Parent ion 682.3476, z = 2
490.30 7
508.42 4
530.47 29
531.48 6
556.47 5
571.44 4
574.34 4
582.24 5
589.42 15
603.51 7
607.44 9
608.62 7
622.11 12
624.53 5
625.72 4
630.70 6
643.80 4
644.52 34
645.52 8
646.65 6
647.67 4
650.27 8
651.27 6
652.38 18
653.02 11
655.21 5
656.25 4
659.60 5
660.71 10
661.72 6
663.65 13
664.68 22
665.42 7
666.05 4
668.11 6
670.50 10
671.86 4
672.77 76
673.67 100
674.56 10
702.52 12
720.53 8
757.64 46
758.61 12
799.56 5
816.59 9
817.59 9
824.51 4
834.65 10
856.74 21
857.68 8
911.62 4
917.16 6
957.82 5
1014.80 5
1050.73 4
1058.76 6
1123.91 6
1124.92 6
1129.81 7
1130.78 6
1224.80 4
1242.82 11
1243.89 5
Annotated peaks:
b(5)-H2O: 490.30
b(5): 508.42
y(5): 530.47
y(5) isotope: 531.48
b(6)-H2O: 589.42
b(6): 607.44
y(6): 644.52
y(6) isotope: 645.52
p-H2O++: 673.67
b(7)-H2O: 702.52
b(7): 720.53
y(7): 757.64
y(7) isotope: 758.61
b(8)-H2O: 816.59
b(8)-NH3: 817.59
b(8): 834.65
y(8): 856.74
y(8) isotope: 857.68
y(9): 957.82
y(10): 1014.80
y(11): 1129.81
y(11) isotope: 1130.78
Suggested sequence: FSDGTVLNPANTK
Est. probability: 99%
Alternative assignments: none
Calculated mass: 1362.6779 Da
Precursor mass error: +2.0 ppm
Cleavages seen: 7 of 12

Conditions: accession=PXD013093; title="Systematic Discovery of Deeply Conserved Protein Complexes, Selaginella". In terms of species, the sample is from Selaginella moellendorffii. Experimental condition: run type: fraction series; material: green tissue; extract: native protein extract, size exclusion chromatography; fraction: SEC fraction 23. Protease: trypsin. MS/MS acquired on Orbitrap Fusion Lumos. Fragments were measured at unit resolution, so match them within 0.5 m/z.